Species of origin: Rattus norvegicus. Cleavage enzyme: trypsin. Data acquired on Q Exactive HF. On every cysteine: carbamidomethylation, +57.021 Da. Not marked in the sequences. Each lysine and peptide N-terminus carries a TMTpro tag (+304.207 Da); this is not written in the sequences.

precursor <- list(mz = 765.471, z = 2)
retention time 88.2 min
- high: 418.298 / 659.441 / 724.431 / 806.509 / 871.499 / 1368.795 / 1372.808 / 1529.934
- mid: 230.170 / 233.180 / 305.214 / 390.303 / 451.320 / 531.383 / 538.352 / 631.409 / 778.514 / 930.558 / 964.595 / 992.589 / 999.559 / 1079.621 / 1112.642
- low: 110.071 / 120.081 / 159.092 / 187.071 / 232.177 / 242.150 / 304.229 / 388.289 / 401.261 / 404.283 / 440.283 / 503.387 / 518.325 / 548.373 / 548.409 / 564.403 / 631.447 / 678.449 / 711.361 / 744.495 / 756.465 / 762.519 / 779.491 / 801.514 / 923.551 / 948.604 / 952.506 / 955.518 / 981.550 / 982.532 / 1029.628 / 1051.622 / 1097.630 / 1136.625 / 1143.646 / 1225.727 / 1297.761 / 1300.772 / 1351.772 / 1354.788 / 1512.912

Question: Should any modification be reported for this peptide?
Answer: None.

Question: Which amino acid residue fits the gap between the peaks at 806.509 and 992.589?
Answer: The gap amounts to 186.080; the matching residue is tryptophan (W) at residue mass 186.079.

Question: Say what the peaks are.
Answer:
120.08	immonium F
159.09	immonium W
242.15	LQ internal
305.21	whole tag
390.30	a1+
418.30	b1+
451.32	y1+
503.39	a2+
531.38	b2+
538.35	y2+
631.45	a3+
659.44	b3+
724.43	y3+
756.47	p-H2O++
778.51	a4+
806.51	b4+
871.50	y4+
964.60	a5+
981.55	y5-H2O+
982.53	y5-NH3+
992.59	b5+
999.56	y5+
1051.62	a6+
1079.62	b6+
1112.64	y6+
1529.93	p+

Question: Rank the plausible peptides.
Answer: ILQFWSK (prob. 99%)

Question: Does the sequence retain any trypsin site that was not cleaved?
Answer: No missed cleavages.

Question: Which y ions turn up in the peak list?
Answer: y1, y2, y3, y4, y5 and y6.

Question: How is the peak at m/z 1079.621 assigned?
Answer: The peak at m/z 1079.621 is b6+: the first 6 residues (ILQFWS), charge 1+.

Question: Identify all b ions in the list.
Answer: b1, b2, b3, b4, b5 and b6.